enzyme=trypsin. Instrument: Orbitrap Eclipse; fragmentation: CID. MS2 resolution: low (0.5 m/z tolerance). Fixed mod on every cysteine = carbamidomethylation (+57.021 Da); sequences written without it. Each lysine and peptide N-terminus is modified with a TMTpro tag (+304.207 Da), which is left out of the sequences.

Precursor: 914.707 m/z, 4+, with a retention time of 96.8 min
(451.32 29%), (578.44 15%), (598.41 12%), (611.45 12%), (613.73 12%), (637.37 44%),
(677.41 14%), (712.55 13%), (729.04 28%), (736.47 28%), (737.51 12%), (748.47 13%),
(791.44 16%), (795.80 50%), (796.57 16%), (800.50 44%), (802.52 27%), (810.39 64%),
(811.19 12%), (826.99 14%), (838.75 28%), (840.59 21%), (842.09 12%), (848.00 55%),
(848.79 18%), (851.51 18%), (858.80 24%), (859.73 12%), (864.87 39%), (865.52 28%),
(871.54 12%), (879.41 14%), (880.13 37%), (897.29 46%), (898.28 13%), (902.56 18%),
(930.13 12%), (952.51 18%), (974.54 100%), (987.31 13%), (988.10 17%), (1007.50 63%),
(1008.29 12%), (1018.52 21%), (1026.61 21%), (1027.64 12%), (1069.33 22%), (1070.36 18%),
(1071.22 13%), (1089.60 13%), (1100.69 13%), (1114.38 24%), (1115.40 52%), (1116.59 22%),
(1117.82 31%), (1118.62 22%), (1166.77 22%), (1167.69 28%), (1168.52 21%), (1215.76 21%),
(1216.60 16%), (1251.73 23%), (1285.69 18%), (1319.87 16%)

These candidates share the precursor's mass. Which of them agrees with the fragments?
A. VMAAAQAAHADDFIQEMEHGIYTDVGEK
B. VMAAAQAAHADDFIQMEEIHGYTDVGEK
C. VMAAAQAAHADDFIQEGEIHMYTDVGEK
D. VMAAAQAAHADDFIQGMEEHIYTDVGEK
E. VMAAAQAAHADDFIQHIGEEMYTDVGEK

Candidate A, VMAAAQAAHADDFIQEMEHGIYTDVGEK. Matched fragment ions of the b and y series: 30 for A, 28 for B, 27 for C, 25 for D and 25 for E.

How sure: 99%
Fragment annotation: y1 451.32; y3 637.37; y4 736.47; y5 851.51; y6 952.51; y7 1115.40; y9 1285.69; y16++ 1100.69; y18++ 1215.76; y20++ 1319.87; y20+++ 880.13; b4 677.41; b5 748.47; b8 1018.52; b12++ 729.04; b13++ 802.52; b18++ 1117.82; b20+++ 810.39; b21+++ 848.00; b24+++ 974.54; b25+++ 1007.50; b9++ or a3 578.44; y4 isotope 737.51; y7 isotope 1116.59